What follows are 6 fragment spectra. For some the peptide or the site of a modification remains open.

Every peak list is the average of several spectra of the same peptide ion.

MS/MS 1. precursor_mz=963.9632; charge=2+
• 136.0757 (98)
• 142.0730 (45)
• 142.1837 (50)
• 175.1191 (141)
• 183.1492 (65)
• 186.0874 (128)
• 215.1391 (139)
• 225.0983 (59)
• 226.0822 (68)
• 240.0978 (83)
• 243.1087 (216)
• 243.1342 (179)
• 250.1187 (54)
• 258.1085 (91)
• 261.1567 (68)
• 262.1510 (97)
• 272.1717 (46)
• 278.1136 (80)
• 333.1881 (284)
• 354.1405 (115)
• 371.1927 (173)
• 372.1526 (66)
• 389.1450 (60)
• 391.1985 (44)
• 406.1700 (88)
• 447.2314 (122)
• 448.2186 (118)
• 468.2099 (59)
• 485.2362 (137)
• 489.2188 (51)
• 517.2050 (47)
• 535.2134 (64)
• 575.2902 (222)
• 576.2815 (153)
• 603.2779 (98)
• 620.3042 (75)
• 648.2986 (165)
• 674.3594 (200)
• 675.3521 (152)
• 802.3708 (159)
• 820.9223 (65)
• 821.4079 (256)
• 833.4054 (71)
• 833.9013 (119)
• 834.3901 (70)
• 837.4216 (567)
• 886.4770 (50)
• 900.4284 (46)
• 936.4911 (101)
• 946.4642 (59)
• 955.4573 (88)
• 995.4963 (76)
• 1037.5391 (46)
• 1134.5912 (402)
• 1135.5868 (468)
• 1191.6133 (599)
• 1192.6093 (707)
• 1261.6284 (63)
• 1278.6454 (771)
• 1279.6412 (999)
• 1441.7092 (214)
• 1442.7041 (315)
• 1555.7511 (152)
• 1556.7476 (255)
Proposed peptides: {"IEQN(deam)YSGPTVYVQNASR": 0.99}
From protein: Methionine synthase (metH, P13009)
Annotation:
* 136.0757 = imm. Y
* 175.1191 = y1
* 186.0874 = int(NA)
* 215.1391 = a2
* 240.0978 = int(EQ-H2O)
* 243.1087 = int(QN)
* 243.1342 = b2
* 258.1085 = int(EQ)
* 262.1510 = y2
* 333.1881 = y3
* 371.1927 = b3
* 391.1985 = int(YVQ)
* 447.2314 = y4
* 468.2099 = b4-H2O
* 575.2902 = y5
* 674.3594 = y6
* 675.3521 = y6 13C
* 833.9013 = y15-H2O²⁺
* 834.3901 = y15-NH3²⁺
* 837.4216 = y7
* 936.4911 = y8
* 955.4573 = p-NH3²⁺
* 1037.5391 = y9
* 1134.5912 = y10
* 1135.5868 = y10 13C
* 1191.6133 = y11
* 1192.6093 = y11 13C
* 1261.6284 = y12-NH3
* 1278.6454 = y12
* 1279.6412 = y12 13C
* 1441.7092 = y13
* 1442.7041 = y13 13C
* 1556.7476 = y14

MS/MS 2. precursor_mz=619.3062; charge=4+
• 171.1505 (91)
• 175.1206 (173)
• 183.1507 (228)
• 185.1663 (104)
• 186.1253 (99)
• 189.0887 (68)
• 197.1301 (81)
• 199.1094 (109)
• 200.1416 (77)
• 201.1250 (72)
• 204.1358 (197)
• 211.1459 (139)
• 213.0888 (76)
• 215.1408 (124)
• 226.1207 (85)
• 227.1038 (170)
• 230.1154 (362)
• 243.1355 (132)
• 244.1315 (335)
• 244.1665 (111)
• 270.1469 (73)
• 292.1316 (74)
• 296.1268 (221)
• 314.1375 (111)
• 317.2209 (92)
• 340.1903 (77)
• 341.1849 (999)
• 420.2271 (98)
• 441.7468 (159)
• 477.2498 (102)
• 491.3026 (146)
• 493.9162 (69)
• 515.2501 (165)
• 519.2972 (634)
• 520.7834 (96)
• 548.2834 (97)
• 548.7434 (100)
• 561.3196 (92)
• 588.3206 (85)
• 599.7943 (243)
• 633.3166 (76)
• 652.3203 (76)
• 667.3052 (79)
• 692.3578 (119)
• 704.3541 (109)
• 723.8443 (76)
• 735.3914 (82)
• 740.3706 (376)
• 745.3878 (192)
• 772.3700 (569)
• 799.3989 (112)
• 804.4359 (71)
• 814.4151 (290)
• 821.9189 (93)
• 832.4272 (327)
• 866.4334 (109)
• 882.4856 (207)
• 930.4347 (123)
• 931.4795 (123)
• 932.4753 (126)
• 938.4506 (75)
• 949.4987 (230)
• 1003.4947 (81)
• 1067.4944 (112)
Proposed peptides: {"KAGYVPESVPLEHHMFGM(ox)MLGK": 0.65, "KAGYVPESVPLEHHMFGMM(ox)LGK": 0.35}
Positional isomers that this scan does not fully resolve.
From protein: Arginine--tRNA ligase (argS, P11875)
Annotation (best match):
* 186.1253 = y2-H2O
* 200.1416 = b2
* 204.1358 = y2
* 292.1316 = int(AGY)
* 296.1268 = int(PES-H2O)
* 314.1375 = int(PES)
* 317.2209 = y3
* 340.1903 = int(PLE)
* 420.2271 = b4
* 477.2498 = int(PLEH)
* 491.3026 = a5
* 515.2501 = y13³⁺
* 519.2972 = b5
* 588.3206 = y6-CH4SO
* 652.3203 = y6
* 667.3052 = y11²⁺
* 723.8443 = y12²⁺
* 735.3914 = y7-CH4SO
* 740.3706 = y13-CH4SO²⁺
* 745.3878 = b7
* 772.3700 = y13²⁺
* 799.3989 = y7
* 804.4359 = a8
* 814.4151 = b8-H2O
* 832.4272 = b8
* 866.4334 = y8-CH4SO
* 930.4347 = y8
* 1003.4947 = y9-CH4SO
* 1067.4944 = y9

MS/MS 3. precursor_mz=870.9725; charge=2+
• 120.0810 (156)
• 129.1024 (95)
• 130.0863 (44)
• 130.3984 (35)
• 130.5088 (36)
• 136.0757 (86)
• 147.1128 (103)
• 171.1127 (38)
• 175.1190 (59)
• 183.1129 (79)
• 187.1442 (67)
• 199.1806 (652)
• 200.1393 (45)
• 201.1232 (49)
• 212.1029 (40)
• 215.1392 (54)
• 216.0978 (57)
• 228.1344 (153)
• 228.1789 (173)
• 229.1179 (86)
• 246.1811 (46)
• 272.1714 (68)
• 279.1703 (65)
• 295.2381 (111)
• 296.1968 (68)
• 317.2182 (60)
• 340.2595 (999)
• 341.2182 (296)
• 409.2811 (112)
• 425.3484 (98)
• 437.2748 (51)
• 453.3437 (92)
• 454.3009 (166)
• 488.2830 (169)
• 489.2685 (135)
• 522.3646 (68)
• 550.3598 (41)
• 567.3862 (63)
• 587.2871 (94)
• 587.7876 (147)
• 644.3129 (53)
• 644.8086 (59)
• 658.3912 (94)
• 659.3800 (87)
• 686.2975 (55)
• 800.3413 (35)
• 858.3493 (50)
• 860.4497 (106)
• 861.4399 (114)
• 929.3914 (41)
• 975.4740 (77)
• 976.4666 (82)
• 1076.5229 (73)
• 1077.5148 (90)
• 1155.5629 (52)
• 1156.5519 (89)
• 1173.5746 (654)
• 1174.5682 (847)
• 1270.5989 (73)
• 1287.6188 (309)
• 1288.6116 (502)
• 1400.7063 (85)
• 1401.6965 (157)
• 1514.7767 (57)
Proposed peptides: {"ILLIN(deam)PTDSDAVGNAVK": 0.60, "ILLINPTDSDAVGN(deam)AVK": 0.40}
Positional isomers that this scan does not fully resolve.
From protein: Ribose import binding protein RbsB (rbsB, P02925)
Annotation (best match):
* 129.1024 = y1-H2O
* 130.0863 = y1-NH3
* 147.1128 = y1
* 171.1127 = int(AV)
* 199.1806 = a2
* 201.1232 = int(IN(deam)-CO)
* 228.1344 = int(AVG)
* 229.1179 = int(IN(deam))
* 246.1811 = y2
* 317.2182 = y3
* 340.2595 = b3
* 425.3484 = a4
* 453.3437 = b4
* 488.2830 = y5
* 550.3598 = b5-H2O
* 587.2871 = y12²⁺
* 644.8086 = y13²⁺
* 658.3912 = y7
* 860.4497 = y9
* 861.4399 = y9 13C
* 975.4740 = y10
* 976.4666 = y10 13C
* 1076.5229 = y11
* 1077.5148 = y11 13C
* 1155.5629 = y12-H2O
* 1156.5519 = y12-NH3
* 1173.5746 = y12
* 1174.5682 = y12 13C
* 1270.5989 = y13-H2O
* 1288.6116 = y13
* 1401.6965 = y14
* 1514.7767 = y15

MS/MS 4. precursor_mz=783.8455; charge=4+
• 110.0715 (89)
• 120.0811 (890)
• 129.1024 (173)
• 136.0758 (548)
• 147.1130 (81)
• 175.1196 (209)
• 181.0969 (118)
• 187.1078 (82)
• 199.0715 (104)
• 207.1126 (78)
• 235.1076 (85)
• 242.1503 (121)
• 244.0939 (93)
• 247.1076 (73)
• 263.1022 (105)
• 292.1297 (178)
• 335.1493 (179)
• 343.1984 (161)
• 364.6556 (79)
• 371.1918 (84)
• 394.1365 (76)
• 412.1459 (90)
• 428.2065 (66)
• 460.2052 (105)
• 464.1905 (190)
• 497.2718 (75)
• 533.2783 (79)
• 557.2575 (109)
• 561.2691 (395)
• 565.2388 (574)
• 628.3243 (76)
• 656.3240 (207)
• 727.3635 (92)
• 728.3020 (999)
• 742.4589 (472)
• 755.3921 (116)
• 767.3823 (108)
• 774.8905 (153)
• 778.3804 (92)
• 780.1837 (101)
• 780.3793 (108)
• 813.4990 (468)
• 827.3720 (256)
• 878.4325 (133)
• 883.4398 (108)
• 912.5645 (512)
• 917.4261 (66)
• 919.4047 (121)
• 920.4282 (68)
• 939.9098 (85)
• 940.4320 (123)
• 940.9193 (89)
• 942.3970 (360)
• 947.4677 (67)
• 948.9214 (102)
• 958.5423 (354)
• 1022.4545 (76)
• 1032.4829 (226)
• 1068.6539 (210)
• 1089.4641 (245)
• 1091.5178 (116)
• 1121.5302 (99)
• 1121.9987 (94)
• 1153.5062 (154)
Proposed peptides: {"KDAM(ox)VPM(ox)GGLLC(cam)M(ox)KDNSFFDVYTEC(cam)R": 0.90}
Annotation:
* 120.0811 = imm. F
* 136.0758 = imm. Y
* 175.1196 = y1
* 207.1126 = int(SF-CO)
* 235.1076 = int(SF)
* 247.1076 = int(M(ox)V)
* 263.1022 = int(FD)
* 335.1493 = y2
* 364.6556 = y5²⁺
* 460.2052 = b9²⁺
* 464.1905 = y3
* 497.2718 = b5-CH4SO
* 533.2783 = a5
* 561.2691 = b5
* 565.2388 = y4
* 728.3020 = y5
* 827.3720 = y6
* 919.4047 = b9
* 939.9098 = b17-H2O²⁺
* 942.3970 = y7
* 948.9214 = b17²⁺
* 1022.4545 = b18²⁺
* 1032.4829 = b10
* 1089.4641 = y8
* 1153.5062 = b20²⁺

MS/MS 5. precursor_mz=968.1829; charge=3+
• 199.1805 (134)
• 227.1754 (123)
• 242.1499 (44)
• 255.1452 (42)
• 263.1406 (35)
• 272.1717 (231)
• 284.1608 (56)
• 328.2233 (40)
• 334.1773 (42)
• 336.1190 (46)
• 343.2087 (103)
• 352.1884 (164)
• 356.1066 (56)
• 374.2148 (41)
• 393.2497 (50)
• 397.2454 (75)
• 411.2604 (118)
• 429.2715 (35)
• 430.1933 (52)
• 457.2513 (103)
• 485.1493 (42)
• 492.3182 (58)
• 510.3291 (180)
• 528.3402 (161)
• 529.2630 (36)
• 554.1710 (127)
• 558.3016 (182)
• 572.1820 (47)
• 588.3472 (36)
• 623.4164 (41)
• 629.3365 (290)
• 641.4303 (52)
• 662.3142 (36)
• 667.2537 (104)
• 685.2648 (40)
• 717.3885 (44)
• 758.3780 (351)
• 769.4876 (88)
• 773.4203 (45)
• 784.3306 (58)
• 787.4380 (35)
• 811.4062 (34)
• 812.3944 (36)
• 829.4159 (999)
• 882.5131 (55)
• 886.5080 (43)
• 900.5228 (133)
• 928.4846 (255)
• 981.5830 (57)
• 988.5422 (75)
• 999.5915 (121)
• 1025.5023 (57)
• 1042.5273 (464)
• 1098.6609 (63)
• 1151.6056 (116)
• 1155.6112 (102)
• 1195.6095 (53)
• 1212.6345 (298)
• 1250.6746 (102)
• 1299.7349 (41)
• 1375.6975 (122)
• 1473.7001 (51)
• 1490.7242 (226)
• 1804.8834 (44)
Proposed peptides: {"IITTVLQMVVNSIDYGLNVAEATNAPR": 0.99}
From protein: Glutathione hydrolase proenzyme (ggt, P18956)
Annotation:
* 199.1805 = a2
* 227.1754 = b2
* 242.1499 = int(LQ)
* 255.1452 = y2-NH3
* 272.1717 = y2
* 328.2233 = b3
* 334.1773 = int(YGL)
* 336.1190 = int(DYG)
* 343.2087 = y3
* 411.2604 = b4-H2O
* 429.2715 = b4
* 430.1933 = int(NSID)
* 457.2513 = y4
* 510.3291 = b5-H2O
* 528.3402 = b5
* 558.3016 = y5
* 623.4164 = b6-H2O
* 629.3365 = y6
* 758.3780 = y7
* 769.4876 = b7
* 811.4062 = y8-H2O
* 812.3944 = y8-NH3
* 829.4159 = y8
* 882.5131 = b8-H2O
* 900.5228 = b8
* 928.4846 = y9
* 981.5830 = b9-H2O
* 999.5915 = b9
* 1025.5023 = y10-NH3
* 1042.5273 = y10
* 1098.6609 = b10
* 1155.6112 = y11
* 1195.6095 = y12-NH3
* 1212.6345 = y12
* 1299.7349 = b12
* 1375.6975 = y13
* 1473.7001 = y14-NH3
* 1490.7242 = y14
* 1804.8834 = y17

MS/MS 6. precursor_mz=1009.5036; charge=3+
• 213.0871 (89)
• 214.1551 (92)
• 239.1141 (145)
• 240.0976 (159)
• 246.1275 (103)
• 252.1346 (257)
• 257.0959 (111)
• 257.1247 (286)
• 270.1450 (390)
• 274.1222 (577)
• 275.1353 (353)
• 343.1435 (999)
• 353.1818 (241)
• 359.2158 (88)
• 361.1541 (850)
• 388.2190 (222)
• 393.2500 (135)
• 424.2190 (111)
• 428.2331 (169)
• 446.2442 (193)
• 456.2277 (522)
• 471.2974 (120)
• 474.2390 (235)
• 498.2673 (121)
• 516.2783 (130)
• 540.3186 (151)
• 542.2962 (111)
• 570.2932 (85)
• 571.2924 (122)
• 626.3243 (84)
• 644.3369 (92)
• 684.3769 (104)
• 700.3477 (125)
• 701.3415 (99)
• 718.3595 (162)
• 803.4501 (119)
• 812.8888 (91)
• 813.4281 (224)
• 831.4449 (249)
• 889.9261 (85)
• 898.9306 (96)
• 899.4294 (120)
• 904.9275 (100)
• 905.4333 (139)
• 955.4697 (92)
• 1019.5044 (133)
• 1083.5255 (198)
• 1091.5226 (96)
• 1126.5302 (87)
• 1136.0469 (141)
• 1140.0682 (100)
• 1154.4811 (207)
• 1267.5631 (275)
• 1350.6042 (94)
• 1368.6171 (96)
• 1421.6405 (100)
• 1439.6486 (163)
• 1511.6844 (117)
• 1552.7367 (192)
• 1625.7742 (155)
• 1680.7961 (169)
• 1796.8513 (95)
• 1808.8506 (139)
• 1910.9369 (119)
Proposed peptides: {"IC(cam)SLPLFPDMTTADADHVITALQQLAGQ": 0.90}
From protein: UDP-4-amino-4-deoxy-L-arabinose--oxoglutarate aminotransferase (arnB, P77690)
Annotation:
* 213.0871 = int(PD)
* 246.1275 = a2
* 257.1247 = y3-H2O
* 274.1222 = b2
* 275.1353 = y3
* 343.1435 = b3-H2O
* 361.1541 = b3
* 388.2190 = y4
* 446.2442 = a4
* 456.2277 = b4-H2O
* 471.2974 = int(LPLF)
* 474.2390 = b4
* 516.2783 = y5
* 570.2932 = int(PLFPD)
* 571.2924 = b5
* 644.3369 = y6
* 684.3769 = b6
* 701.3415 = int(PLFPDM)
* 803.4501 = a7
* 813.4281 = b7-H2O
* 831.4449 = b7

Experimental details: The sample is from Escherichia coli. Fragmentation by HCD.